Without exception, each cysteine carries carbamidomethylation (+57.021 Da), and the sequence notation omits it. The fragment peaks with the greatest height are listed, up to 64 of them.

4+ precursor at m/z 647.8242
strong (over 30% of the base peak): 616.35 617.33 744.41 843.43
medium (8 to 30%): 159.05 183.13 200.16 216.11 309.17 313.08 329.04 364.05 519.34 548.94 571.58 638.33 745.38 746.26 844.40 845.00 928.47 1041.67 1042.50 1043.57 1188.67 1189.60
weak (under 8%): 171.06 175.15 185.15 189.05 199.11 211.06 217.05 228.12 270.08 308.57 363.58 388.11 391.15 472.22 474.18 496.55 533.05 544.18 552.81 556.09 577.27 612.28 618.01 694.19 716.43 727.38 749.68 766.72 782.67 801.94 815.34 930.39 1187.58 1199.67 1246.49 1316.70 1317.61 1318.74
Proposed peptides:
#1 AQEMFAHLLFGADTNVVQPMNVR, confident
Modifications: none; Molecular formula: C114H178N32O33S2; Matched intensity: 57%; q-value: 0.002; Order taken from the database: A1-Q2, M4-H7, G11-A12, T14-V16, M20-V22
Peak assignments: y5 (616.35), y6 (744.41), y7 (843.43), y5 isotope (617.33), y6 isotope (745.38), b2 (200.16), b9 (1041.67), b10 (1188.67), y7 isotope (844.40), b3 (329.04), b8 (928.47), b9 isotope (1042.50), b2-NH3 (183.13), y4 (519.34), b10 isotope (1189.60), y6-NH3 (727.38), b12 isotope (1317.61), b12 (1316.70), y1 (175.15), b7 (815.34), b13++ (716.43)

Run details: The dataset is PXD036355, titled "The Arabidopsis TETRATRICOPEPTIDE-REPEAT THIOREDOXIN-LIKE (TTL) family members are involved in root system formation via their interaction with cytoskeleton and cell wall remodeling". The sample material stems from Arabidopsis thaliana. Conditions of this sample: material: seedlings (2-week-old); extract: anti-GFP immunoprecipitate. Peptides were produced with trypsin as the protease. Run on Orbitrap Fusion. Fragments were measured at unit resolution, so match them within 0.5 m/z.